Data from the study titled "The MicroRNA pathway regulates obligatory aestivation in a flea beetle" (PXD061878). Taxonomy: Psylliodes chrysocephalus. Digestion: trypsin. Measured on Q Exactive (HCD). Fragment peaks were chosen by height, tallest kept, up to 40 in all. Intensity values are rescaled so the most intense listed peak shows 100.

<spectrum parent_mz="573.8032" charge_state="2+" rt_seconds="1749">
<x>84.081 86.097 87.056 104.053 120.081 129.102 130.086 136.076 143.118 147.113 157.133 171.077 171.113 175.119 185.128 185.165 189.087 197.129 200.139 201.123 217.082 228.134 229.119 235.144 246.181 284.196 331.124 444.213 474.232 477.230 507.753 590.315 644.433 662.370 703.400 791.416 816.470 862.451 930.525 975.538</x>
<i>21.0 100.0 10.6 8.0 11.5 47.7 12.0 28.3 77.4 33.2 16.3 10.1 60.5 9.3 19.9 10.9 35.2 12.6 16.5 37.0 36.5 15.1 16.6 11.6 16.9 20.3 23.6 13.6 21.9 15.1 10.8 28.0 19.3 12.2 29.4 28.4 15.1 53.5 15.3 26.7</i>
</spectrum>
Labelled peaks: {"84.08": "immonium K-NH3", "86.10": "immonium L/I", "87.06": "immonium N", "129.10": "y1-H2O", "130.09": "y1-NH3", "147.11": "y1", "189.09": "a2", "217.08": "b2", "331.12": "b3", "444.21": "b4", "477.23": "y4", "590.32": "y5", "703.40": "y6", "930.53": "y8"}
Rank 1: SENLLLNTDK (confidence 99%)
Chemical formula: C48H83N13O19
Calculated monoisotopic mass: 1145.5928 Da
Precursor mass error: -0.8 ppm
Intensity explained: 42%
Protein: Uncharacterized protein (PSYICH_LOCUS1629, A0A9P0G8E7)
Protein positions: 28-37
Observed mass: 1145.592 Da